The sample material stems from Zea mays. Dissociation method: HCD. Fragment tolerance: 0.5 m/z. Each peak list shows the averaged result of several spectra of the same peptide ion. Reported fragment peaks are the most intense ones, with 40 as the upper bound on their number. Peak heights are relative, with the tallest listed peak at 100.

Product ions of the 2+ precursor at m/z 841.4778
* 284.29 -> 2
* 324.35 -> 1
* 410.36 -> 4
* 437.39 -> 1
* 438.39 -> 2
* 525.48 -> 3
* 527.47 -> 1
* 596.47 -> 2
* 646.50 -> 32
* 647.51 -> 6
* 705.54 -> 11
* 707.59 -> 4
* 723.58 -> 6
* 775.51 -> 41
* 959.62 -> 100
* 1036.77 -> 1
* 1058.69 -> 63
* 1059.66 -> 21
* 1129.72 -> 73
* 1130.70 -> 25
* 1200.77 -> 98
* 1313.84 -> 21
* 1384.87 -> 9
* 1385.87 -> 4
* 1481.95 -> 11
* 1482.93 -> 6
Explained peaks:
y6: 646.50
y7: 775.51
y9: 959.62
y10: 1058.69
y11: 1129.72
y12: 1200.77
y13: 1313.84
y14: 1384.87
y15: 1481.95
b8: 723.58
b11: 1036.77
b8-H2O: 705.54
a6: 525.48
a7: 596.47
y6 iso1: 647.51
y10 iso1: 1059.66
y11 iso1: 1130.70
y14 iso1: 1385.87
y15 iso1: 1482.93
Candidate peptides:
1. SLPAIAAVLAELGETAR (0.99)
PTMs: none
Elemental formula: C74H128N20O24
Theoretical neutral mass: 1680.9410 Da